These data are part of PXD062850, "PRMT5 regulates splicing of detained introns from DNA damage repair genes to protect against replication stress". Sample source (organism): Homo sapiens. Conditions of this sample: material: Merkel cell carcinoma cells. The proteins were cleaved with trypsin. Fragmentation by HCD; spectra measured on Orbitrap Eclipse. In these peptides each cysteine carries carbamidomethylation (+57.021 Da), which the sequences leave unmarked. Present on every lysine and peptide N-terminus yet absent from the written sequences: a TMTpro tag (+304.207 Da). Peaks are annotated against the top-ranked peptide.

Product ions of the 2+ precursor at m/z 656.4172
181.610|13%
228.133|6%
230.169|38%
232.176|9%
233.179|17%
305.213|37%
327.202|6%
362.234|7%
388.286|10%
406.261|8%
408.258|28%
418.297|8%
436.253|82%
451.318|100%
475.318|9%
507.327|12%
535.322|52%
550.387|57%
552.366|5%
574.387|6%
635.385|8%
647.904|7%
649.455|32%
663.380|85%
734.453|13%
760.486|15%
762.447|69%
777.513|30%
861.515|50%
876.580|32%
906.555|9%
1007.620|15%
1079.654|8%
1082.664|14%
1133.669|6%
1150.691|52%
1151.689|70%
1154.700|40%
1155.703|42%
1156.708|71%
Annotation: 451.32 (y1+ +K), 777.51 (y5+), 876.58 (y6+ +V), 436.25 (b1+ +M), 535.32 (b2+ +V), 861.52 (b6+), 760.49 (y5-NH3+), 408.26 (a1+), 507.33 (a2+), 647.90 (parent-NH3++), 228.13 (LGG internal), 327.20 (VLGG internal), 305.21 (tag ion)
Top hit: MVVLGGK
Conf.: moderate
Also possible: none in contention
Observed mass: 1310.820 Da